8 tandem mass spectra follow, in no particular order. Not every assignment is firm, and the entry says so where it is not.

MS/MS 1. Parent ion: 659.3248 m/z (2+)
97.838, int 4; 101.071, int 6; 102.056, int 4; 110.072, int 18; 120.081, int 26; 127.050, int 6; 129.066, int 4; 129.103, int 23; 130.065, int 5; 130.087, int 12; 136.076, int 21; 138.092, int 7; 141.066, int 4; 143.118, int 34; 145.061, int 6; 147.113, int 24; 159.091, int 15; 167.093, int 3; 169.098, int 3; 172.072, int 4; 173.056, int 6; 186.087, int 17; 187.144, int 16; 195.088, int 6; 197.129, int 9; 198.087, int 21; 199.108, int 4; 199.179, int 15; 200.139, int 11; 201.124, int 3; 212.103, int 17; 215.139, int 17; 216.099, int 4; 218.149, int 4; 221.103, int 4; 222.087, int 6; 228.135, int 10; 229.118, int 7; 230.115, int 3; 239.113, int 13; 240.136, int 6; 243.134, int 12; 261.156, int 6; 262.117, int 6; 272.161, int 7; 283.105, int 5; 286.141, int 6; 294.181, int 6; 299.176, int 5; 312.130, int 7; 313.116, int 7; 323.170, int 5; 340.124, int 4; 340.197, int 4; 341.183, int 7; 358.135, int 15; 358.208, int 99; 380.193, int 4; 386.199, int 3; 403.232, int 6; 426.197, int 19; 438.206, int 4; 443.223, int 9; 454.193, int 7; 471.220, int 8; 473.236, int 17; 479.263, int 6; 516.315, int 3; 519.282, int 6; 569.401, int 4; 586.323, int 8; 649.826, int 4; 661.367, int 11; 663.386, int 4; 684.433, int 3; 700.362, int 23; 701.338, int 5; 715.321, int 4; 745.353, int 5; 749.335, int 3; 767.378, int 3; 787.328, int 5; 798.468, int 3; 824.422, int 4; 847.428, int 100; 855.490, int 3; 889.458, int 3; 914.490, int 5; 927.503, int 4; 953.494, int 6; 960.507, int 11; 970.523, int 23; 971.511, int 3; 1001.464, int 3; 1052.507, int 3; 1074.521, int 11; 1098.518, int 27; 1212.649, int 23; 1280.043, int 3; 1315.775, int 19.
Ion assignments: no ion series assigned
Proposed sequence: no confident match

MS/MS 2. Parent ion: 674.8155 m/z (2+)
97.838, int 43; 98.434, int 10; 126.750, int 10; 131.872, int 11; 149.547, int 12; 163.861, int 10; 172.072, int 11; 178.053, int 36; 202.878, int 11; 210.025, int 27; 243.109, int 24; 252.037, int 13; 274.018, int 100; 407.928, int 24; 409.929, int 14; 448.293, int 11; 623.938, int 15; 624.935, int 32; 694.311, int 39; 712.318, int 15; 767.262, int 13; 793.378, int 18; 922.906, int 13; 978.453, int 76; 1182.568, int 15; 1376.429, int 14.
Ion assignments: y6+ at 694.31, y7+ at 793.38, y9+ at 978.45, b2+ at 172.07, b3+ at 243.11
Proposed sequence: NGAQGQVFD(cam)GGNK
Confidence in the match: 35%
Lower-ranked matches: none

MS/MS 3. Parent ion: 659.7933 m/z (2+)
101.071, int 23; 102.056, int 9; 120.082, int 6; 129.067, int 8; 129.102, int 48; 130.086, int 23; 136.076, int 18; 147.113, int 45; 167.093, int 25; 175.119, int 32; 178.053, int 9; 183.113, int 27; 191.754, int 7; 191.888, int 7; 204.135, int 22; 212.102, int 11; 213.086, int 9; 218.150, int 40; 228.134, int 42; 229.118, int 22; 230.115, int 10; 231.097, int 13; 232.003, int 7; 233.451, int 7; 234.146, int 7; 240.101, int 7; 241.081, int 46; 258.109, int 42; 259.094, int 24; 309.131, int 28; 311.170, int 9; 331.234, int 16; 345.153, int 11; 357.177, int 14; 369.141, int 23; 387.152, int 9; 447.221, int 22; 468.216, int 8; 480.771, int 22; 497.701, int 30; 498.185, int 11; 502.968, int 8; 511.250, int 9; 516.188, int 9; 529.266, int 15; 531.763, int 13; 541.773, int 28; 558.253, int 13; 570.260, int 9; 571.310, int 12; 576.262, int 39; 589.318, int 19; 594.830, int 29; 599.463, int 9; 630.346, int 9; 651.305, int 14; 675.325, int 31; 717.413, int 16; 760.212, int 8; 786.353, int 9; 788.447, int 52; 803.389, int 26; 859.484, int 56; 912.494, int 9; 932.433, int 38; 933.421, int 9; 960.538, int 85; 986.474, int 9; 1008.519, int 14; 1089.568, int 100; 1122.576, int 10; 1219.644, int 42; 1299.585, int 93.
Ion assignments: y1+ at 147.11, y2+ at 204.14, y4+ at 447.22, y5+ at 576.26, y6+ at 675.33, y7+ at 803.39, y8+ at 932.43, b2+ at 259.09, b3+ at 387.15, b4+ at 516.19, y1-H2O+ at 129.10, y1-NH3+ at 130.09, y5-H2O+ at 558.25, y7-NH3+ at 786.35, b2-H2O+ at 241.08, b3-H2O+ at 369.14, b4-H2O+ at 498.19, a2+ at 231.10, int EQV at 357.18, immonium Q at 101.07, immonium E at 102.06
Proposed sequence: (fo)-ETQEQVENEGK
Confidence in the match: 70%
Lower-ranked matches: ET(fo)QEQVENEGK (15%)
Localization is not certain.
Taxon: Flavobacterium johnsoniae

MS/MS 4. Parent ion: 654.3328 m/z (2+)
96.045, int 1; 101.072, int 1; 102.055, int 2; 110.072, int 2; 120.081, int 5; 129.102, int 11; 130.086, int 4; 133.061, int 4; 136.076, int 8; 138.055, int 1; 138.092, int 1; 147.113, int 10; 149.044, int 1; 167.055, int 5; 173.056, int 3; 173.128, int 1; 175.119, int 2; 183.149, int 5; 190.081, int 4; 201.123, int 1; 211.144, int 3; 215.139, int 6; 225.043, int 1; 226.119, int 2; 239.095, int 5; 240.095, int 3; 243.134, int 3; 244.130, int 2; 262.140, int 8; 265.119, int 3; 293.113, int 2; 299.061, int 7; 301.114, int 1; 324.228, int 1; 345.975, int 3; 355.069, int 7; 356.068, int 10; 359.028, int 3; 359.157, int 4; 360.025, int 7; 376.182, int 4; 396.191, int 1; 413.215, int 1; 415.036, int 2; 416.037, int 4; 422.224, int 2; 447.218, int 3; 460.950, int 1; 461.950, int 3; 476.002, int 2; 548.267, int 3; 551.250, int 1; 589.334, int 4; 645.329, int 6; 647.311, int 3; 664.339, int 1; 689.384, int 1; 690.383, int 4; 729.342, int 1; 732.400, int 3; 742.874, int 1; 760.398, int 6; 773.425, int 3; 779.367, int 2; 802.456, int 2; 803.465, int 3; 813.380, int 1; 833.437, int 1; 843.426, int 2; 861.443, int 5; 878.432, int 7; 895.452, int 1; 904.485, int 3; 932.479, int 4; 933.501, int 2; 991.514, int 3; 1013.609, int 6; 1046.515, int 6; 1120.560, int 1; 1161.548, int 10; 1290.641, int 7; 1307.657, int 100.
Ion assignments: y1+ at 147.11, y2+ at 262.14, y3+ at 376.18, y4+ at 447.22, y5+ at 548.27, y8+ at 895.45, b3+ at 413.22, b5+ at 647.31, b6+ at 760.40, b7+ at 861.44, b8+ at 932.48, b9+ at 1046.52, b10+ at 1161.55, y1-H2O+ at 129.10, y1-NH3+ at 130.09, y2-H2O+ at 244.13, y3-NH3+ at 359.16, y8-NH3+ at 878.43, b3-NH3+ at 396.19, b7-H2O+ at 843.43, b7-H2O++ at 422.22, a6+ at 732.40, a8+ at 904.49, parent-H2O++ at 645.33, parent+ at 1307.66, int AND at 301.11, immonium E at 102.06, immonium F at 120.08
Proposed sequence: (fo)-RVEFSITANDK
Confidence in the match: 75%
Lower-ranked matches: none

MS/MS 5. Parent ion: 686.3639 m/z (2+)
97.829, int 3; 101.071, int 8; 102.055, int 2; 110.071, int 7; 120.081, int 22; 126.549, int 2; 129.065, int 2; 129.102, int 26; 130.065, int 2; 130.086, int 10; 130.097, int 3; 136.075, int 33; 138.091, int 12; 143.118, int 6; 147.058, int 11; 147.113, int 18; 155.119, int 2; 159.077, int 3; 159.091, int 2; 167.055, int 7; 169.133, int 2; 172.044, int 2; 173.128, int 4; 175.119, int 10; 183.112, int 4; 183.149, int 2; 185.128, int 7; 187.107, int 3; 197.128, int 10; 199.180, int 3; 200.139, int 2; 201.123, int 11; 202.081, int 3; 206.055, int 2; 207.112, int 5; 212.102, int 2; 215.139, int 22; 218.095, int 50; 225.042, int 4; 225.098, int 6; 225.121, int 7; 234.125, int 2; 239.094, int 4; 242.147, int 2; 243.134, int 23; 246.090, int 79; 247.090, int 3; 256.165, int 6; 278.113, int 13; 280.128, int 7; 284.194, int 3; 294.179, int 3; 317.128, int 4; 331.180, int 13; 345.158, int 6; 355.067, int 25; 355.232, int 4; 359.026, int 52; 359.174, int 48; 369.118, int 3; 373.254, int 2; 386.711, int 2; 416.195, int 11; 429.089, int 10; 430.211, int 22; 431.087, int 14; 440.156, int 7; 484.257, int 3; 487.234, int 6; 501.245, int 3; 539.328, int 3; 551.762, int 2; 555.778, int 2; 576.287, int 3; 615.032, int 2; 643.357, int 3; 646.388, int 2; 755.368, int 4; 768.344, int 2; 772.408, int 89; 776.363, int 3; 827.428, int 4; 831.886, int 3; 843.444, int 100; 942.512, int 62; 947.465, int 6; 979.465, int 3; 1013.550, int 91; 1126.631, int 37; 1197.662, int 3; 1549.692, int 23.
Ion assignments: y1+ at 175.12, y4+ at 576.29, y6+ at 772.41, y6++ at 386.71, y7+ at 843.44, y8+ at 942.51, y9+ at 1013.55, y10+ at 1126.63, y11+ at 1197.66, b2+ at 246.09, b3+ at 359.17, b4+ at 430.21, a1+ at 147.06, a2+ at 218.10, a3+ at 331.18, int PV-CO at 169.13, int VT-CO at 173.13, int VT-H2O at 183.11, int AI at 185.13, int PV at 197.13, int VT at 201.12, int AVA at 242.15, int AIA at 256.17, int IAV at 284.19, int AIAV at 355.23, int VTNW at 501.25, immonium W at 159.09
Proposed sequence: (carb)-MAIAVAPVTNWR
Confidence in the match: 85%
Lower-ranked matches: none
Monoisotopic mass: 1370.7129 Da
Matched intensity: 58%
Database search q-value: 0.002

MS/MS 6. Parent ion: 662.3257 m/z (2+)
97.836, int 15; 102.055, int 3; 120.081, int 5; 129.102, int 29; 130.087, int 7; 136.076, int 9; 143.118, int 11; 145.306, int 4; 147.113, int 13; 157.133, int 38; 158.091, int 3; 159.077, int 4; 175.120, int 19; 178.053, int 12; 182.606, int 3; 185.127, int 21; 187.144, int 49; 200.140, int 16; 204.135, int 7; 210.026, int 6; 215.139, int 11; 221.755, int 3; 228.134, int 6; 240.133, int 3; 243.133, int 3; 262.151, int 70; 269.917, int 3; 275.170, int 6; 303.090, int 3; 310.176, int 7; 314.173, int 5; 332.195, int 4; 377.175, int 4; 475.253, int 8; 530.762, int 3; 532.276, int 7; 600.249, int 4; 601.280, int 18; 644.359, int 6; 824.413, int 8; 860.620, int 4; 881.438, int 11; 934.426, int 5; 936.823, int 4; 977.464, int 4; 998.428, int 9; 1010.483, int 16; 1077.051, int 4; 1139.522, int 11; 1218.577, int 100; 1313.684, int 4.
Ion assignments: y1+ at 147.11, y2+ at 275.17, y4+ at 475.25, y7+ at 824.41, y8+ at 1010.48, y9+ at 1139.52, b2+ at 185.13, b3+ at 314.17, y1-H2O+ at 129.10, y1-NH3+ at 130.09, a2+ at 157.13, immonium E at 102.06, immonium Y at 136.08
Proposed sequence: ALEE(cam)SYVAEQK
Confidence in the match: 40%
Lower-ranked matches: ALEESYVAE(cam)QK (30%)
Localization is not certain.

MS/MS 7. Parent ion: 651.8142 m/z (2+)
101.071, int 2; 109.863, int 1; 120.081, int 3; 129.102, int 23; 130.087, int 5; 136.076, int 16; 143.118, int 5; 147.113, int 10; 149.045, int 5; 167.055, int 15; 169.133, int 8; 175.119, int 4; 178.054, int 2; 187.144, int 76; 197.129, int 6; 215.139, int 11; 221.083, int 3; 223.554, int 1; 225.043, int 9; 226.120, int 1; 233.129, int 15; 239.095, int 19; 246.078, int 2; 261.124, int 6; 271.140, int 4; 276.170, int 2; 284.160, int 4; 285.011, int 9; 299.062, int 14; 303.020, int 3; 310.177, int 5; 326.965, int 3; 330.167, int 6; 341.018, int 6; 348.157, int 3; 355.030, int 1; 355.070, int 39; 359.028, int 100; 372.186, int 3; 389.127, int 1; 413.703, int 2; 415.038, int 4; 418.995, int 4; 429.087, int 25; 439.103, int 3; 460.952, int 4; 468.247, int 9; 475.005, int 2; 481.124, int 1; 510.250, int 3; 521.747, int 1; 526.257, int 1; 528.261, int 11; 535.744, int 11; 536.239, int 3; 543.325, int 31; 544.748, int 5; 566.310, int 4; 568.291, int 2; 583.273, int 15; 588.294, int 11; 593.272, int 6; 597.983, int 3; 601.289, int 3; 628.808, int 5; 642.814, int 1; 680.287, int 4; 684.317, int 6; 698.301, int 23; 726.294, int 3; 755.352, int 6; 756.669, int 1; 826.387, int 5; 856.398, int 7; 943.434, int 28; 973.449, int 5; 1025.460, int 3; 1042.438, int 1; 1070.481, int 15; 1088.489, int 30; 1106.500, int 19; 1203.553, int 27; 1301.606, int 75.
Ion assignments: y1+ at 147.11, y4+ at 526.26, y5+ at 583.27, y6+ at 684.32, y7+ at 755.35, y8+ at 856.40, y9+ at 943.43, y10+ at 1106.50, y11+ at 1203.55, b2+ at 197.13, y1-H2O+ at 129.10, y1-NH3+ at 130.09, y10-H2O+ at 1088.49, y10-H2O++ at 544.75, y11-H2O++ at 593.27, b6-H2O+ at 601.29, a2+ at 169.13, parent-H2O++ at 642.81, int PYS at 348.16, immonium Y at 136.08
Proposed sequence: VPYSTATGYTS(fo)K
Confidence in the match: 70%
Lower-ranked matches: VPYSTATGYT(fo)SK (20%)
Localization is not certain.
Taxon: Flavobacterium johnsoniae

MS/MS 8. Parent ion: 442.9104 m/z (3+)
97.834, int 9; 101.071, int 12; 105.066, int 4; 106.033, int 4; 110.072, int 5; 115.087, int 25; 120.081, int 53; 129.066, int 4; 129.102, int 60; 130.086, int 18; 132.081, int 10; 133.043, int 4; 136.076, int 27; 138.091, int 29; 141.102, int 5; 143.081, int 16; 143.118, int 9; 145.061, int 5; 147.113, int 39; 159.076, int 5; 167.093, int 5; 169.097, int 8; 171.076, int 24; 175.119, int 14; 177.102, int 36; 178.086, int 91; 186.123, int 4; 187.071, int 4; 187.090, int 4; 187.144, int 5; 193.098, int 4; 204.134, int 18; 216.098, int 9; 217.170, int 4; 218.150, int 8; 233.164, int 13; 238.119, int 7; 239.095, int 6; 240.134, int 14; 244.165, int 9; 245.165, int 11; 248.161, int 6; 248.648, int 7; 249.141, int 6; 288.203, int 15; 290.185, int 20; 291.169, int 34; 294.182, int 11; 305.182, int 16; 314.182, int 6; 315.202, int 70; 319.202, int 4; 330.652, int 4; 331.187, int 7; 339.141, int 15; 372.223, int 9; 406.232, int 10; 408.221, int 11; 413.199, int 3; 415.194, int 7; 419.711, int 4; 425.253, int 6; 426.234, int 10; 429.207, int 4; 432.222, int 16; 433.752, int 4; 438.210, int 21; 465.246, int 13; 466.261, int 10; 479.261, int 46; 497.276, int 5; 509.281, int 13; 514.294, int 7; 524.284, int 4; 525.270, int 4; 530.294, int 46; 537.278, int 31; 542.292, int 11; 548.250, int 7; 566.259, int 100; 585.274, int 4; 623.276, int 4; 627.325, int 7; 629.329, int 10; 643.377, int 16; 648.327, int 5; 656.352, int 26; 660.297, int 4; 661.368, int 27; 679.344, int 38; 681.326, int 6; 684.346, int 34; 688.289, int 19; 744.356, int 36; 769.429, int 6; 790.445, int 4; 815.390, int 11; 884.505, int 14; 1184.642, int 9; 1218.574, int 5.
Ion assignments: y1+ at 147.11, y2+ at 218.15, y3+ at 315.20, y5+ at 530.29, y6+ at 643.38, y7+ at 790.45, b2+ at 145.06, b3+ at 339.14, b4+ at 438.21, b5+ at 537.28, b6+ at 684.35, y1-H2O+ at 129.10, y1-NH3+ at 130.09, y4-H2O+ at 425.25, y4-NH3+ at 426.23, a5+ at 509.28, a6+ at 656.35, immonium Q at 101.07, immonium H at 110.07, immonium F at 120.08
Proposed sequence: GSH(cam)VVFISQPAK
Confidence in the match: 65%
Lower-ranked matches: (cam)-GSHVVFISQPAK (25%)
Localization is not certain.

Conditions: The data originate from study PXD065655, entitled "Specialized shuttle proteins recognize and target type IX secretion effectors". Sample organism: Flavobacterium johnsoniae. Digestion enzyme: trypsin. Mass spectrometer: Q Exactive Plus. Charge deconvolution was applied to those fragments whose charge was readable.